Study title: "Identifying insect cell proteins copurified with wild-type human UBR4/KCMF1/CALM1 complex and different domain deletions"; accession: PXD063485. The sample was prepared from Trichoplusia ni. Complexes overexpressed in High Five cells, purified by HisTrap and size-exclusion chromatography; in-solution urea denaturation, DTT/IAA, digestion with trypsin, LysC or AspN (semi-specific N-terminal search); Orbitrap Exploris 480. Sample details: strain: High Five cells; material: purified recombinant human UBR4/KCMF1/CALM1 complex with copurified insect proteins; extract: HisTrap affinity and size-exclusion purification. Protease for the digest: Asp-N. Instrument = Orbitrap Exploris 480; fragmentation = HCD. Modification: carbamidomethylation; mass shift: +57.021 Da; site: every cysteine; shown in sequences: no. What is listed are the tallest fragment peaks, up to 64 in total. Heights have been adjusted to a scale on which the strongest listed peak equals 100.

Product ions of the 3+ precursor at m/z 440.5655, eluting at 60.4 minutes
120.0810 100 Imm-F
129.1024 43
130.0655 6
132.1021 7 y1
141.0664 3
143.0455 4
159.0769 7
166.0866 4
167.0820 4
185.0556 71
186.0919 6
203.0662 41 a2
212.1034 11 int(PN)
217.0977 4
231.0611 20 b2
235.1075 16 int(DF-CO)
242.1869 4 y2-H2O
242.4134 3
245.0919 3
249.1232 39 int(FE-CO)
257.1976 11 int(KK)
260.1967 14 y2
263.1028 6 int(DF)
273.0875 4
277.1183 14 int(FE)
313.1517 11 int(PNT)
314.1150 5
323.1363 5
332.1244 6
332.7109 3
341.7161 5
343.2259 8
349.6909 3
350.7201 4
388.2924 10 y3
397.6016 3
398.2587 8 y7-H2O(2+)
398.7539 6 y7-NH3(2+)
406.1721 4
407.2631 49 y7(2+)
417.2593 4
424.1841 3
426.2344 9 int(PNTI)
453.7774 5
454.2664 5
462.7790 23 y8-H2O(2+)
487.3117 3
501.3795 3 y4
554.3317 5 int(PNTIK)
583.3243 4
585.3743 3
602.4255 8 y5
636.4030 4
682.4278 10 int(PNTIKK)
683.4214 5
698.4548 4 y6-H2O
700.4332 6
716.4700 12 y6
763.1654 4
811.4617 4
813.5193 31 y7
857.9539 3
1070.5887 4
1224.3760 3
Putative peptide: DDFEPNTIKKL
P(correct): 99%
Modifications: none | Formula: C59H94N14O20 | Calculated monoisotopic mass: 1318.6769 Da | Share of listed intensity explained: 64% | Bonds covered: 8 of 10 | Species: Trichoplusia ni | Residues the ladder does not order: F3-E4